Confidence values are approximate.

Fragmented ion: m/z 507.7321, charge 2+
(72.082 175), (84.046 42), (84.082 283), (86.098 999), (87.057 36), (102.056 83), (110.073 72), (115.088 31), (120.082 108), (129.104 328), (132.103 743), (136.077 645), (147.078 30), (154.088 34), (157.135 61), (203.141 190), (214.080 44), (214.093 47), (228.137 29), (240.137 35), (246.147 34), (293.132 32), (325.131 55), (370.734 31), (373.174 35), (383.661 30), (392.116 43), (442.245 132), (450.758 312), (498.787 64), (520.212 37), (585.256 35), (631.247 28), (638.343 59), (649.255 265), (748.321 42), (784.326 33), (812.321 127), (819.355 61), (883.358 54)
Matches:
* KEDM(ox)EYAL 99%
Monoisotopic mass: 1013.4376 Da | Error: +11.9 ppm | Share of listed intensity explained: 69% | Cleavages seen: 5 of 7 | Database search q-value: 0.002 | Species: Homo sapiens
Ion assignments:
Imm-E-H2O: 84.046
Imm-K-NH3: 84.082
Imm-L/I: 86.098
Imm-E: 102.056
y1: 132.103
Imm-Y: 136.077
y2: 203.141
b2-H2O: 240.137
b5^2: 325.131
b3: 373.174
EDM(ox) internal: 392.116
b4: 520.212
b5-CH4SO: 585.256
b5-H2O: 631.247
b5: 649.255
b6-CH4SO: 748.321
a6: 784.326
b6: 812.321
b7-CH4SO: 819.355
b7: 883.358

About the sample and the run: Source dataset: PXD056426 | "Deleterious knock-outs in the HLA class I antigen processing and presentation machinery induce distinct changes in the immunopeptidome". The origin of the sample is Homo sapiens. Digestion enzyme: none used. The fragmentation method was HCD, and the measurements were made on Q Exactive HF.